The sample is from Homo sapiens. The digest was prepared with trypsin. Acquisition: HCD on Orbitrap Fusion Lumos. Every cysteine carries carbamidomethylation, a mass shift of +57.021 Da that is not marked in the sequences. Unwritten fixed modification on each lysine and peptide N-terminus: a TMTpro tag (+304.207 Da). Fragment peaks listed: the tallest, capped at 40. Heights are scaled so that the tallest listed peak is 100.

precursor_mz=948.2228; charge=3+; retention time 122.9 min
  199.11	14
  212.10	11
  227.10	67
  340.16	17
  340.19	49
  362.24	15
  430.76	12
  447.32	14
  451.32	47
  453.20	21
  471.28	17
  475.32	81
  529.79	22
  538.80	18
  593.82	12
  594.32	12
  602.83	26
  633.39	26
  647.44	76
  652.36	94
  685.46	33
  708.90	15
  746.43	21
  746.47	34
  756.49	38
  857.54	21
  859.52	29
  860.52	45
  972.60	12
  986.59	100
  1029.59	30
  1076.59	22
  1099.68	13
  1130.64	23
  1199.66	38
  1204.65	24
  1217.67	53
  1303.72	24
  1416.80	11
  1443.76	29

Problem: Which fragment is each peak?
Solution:
| m/z | ion |
|---|---|
| 340.16 | int PNQ |
| 451.32 | y1+ |
| 633.39 | b3+ |
| 647.44 | y3+ |
| 746.47 | b4+ |
| 860.52 | b5+ |
| 986.59 | y6+ |
| 1076.59 | b7+ |
| 1099.68 | y7+ |
| 1204.65 | b8+ |
| 1303.72 | b9+ |
| 1416.80 | b10+ |

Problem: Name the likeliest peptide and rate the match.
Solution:
- TNILNSEQVIVEVLPNQPVK - 99%

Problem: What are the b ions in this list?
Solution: b3, b4, b5, b7, b8, b9 and b10.

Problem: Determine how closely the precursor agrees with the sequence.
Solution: The theoretical m/z is 948.2226, which gives an error of +0.2 ppm.